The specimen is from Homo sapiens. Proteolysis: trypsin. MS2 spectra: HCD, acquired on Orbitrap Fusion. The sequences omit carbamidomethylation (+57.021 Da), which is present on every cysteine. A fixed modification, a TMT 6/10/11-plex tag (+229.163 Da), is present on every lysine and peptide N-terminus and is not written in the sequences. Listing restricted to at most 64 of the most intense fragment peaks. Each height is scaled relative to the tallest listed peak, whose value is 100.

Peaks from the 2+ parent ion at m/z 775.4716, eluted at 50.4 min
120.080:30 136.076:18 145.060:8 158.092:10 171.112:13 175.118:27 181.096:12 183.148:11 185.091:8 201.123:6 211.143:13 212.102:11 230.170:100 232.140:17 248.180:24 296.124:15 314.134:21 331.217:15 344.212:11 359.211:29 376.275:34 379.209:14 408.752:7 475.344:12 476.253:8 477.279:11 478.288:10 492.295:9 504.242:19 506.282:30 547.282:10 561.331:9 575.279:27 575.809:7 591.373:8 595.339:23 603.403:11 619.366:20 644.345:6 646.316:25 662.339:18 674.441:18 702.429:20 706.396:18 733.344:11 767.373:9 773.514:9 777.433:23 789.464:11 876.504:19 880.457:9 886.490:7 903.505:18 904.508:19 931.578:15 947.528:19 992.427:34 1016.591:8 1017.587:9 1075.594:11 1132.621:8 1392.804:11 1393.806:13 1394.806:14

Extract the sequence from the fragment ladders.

The precursor at m/z 775.4716, charge 2+, has a neutral mass of 1548.929 Da.

y ladder, read from the C-terminal end, beginning with water plus a proton (19.018):
y1 376.275: +357.257 = K(+229.16)
y2 475.344: +99.069 = V
y3 603.403: +128.059 = Q
y4 674.441: +71.038 = A
y5 773.514: +99.073 = V
y7 931.578: +158.064 = possibly A + S, or G + T
Whole peptide (MH+) minus the last y ion: 618.36 = a gap (residues unknown)

b ladder, read from the N-terminal end, beginning with a proton (1.007):
b1 359.211: +358.204 = E with the terminal +229.16
b2 506.282: +147.071 = F
b3 619.366: +113.084 = L/I
b4 706.396: +87.030 = S
b5 777.433: +71.037 = A
b6 876.504: +99.071 = V
b7 947.528: +71.024 = A
b8 1075.594: +128.066 = Q
Subtract the last b ion from the whole peptide (MH+, less water): 456.33 = possibly K(+229.16) + V

It matches EFISAVAQVK, which is 1548.928 Da by calculation. Telling L from I takes more than these masses.

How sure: very high, 99%
Fragment annotation: {"imm(F)": 120.080, "whole tag": 230.170, "a1": 331.217, "b1": 359.211, "y1": 376.275, "y2": 475.344, "a2": 478.288, "b2": 506.282, "a3": 591.373, "y3": 603.403, "b3": 619.366, "y4": 674.441, "b4": 706.396, "y5": 773.514, "b5": 777.433, "b6": 876.504, "y7": 931.578, "b7": 947.528, "b8": 1075.594}